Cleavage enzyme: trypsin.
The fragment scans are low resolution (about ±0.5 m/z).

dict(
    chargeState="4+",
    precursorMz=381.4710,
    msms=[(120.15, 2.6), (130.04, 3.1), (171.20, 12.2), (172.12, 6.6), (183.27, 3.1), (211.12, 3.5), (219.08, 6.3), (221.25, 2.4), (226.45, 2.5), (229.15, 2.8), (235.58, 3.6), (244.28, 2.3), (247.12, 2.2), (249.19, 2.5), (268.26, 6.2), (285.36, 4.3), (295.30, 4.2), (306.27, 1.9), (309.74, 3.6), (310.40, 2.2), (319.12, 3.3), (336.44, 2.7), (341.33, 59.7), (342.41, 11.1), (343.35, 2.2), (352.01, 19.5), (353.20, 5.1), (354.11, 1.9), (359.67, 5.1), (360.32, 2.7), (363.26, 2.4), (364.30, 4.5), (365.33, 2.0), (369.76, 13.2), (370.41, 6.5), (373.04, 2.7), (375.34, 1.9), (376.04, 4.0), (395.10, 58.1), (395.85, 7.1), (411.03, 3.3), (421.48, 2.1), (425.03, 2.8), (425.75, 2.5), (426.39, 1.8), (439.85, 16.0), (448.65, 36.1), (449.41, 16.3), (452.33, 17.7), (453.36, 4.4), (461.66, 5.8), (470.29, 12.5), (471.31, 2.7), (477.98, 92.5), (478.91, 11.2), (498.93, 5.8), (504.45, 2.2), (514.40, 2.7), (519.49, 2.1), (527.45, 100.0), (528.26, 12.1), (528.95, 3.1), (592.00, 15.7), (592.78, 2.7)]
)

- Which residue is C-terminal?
  Lysine, i.e. K.

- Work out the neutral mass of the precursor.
  The m/z less the proton mass (1.00728), all multiplied by 4, is 1521.855 Da.

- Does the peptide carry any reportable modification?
  The answer is no.

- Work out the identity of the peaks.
  341.33 [y3] | 171.20 [y3^2] | 470.29 [y4] | 477.98 [b8^2] | 527.45 [b9^2] | 352.01 [b9^3] | 592.00 [b10^2] | 395.10 [b10^3] | 452.33 [y4-H2O] | 120.15 [Imm-F] | 453.36 [y4-H2O+i] | 471.31 [y4+i]

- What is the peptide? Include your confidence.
  LKDFHSLLVEPPK
ID confidence: 99%

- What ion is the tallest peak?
  The ion b9^2 accounts for m/z 527.45: the first 9 residues (LKDFHSLLV), charge 2+.

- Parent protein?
  Serine/threonine-protein phosphatase 6 regulatory subunit 3 (A0A8W8J921), residues 313 to 325; it is shared, with other genes numbering 2.

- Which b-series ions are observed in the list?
  b8, b9 and b10.

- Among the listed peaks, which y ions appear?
  y3 and y4.